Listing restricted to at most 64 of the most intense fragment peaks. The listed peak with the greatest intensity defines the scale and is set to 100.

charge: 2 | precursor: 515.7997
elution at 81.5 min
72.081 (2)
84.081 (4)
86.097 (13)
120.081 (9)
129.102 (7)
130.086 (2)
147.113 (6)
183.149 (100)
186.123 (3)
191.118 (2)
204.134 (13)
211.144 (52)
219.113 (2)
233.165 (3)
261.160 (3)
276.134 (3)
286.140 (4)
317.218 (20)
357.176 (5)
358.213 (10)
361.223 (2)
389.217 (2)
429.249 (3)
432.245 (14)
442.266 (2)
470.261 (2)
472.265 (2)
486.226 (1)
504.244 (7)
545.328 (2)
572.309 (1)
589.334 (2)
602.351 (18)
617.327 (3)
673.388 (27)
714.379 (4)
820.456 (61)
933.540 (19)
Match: PLFAGIDLGK [very strong, 99%]
Mods: none | Molecular formula: C49H79N11O13 | Error: -1.0 ppm | Observed mass: 1029.585 Da | Order taken from the database: none
What each peak is: 147.113 is y1, 204.134 is y2, 317.218 is y3, 432.245 is y4, 545.328 is y5, 602.351 is y6, 673.388 is y7, 820.456 is y8, 933.540 is y9, 211.144 is b2, 358.213 is b3, 429.249 is b4, 714.379 is b7, 129.102 is y1-H2O, 130.086 is y1-NH3, 186.123 is y2-H2O, 183.149 is a2, 191.118 is internal-FA-CO, 219.113 is internal-FA, 233.165 is internal-LF-CO, 261.160 is internal-LF, 276.134 is internal-FAG, 286.140 is internal-GID, 357.176 is internal-AGID, 389.217 is internal-LFAG, 84.081 is immonium K-NH3, 86.097 is immonium L/I, 120.081 is immonium F

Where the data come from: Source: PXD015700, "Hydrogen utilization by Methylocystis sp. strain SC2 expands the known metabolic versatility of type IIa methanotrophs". Species: Methylocystis hydrogenophila. Cell pellets lysed by sonication in 2% sodium deoxycholate with TCEP at 95 °C, alkylated with iodoacetamide, digested with LysC and trypsin, SDC removed with TFA, C18 desalted; label-free LC-MS/MS on Q Exactive. Conditions of this sample: strain: SC2; material: cells. The sample was digested using trypsin. Instrument used: Q Exactive.